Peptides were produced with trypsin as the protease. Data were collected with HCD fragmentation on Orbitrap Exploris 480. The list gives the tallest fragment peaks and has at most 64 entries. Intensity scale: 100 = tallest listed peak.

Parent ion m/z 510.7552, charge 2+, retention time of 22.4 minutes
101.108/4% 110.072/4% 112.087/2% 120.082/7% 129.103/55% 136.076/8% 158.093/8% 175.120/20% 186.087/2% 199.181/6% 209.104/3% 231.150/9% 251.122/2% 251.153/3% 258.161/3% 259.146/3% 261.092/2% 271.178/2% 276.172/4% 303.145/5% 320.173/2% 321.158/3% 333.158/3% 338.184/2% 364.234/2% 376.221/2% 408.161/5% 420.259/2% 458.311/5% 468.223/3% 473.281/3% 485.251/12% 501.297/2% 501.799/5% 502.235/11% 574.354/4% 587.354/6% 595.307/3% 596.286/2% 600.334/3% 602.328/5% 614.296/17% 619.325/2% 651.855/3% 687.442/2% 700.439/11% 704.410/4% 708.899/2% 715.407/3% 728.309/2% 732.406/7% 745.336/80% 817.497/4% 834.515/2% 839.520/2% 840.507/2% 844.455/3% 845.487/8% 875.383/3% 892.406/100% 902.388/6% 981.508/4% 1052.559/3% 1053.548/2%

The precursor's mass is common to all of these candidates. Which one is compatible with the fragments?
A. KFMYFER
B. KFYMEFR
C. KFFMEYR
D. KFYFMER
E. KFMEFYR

E.

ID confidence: 0.99
What each peak is:
| m/z | ion |
|---|---|
| 175.120 | y1+ |
| 338.184 | y2+ |
| 485.251 | y3+ |
| 614.296 | y4+ |
| 745.336 | y5+ |
| 892.406 | y6+ |
| 276.172 | b2+ |
| 158.093 | y1-NH3+ |
| 321.158 | y2-NH3+ |
| 468.223 | y3-NH3+ |
| 596.286 | y4-H2O+ |
| 728.309 | y5-NH3+ |
| 875.383 | y6-NH3+ |
| 258.161 | b2-H2O+ |
| 259.146 | b2-NH3+ |
| 333.158 | b5-H2O++ |
| 101.108 | a1+ |
| 261.092 | internal ME |
| 408.161 | internal FME |
| 112.087 | imm R-NH3 |
| 120.082 | imm F |
| 136.076 | imm Y |
Likely also present: YRIEGILR (2+, m/z 510.31): b2+ 320.173, y4+ 458.311, y5+ 587.354, b5+ 619.325, y6+ 700.439, b6+ 732.406, b7+ 845.487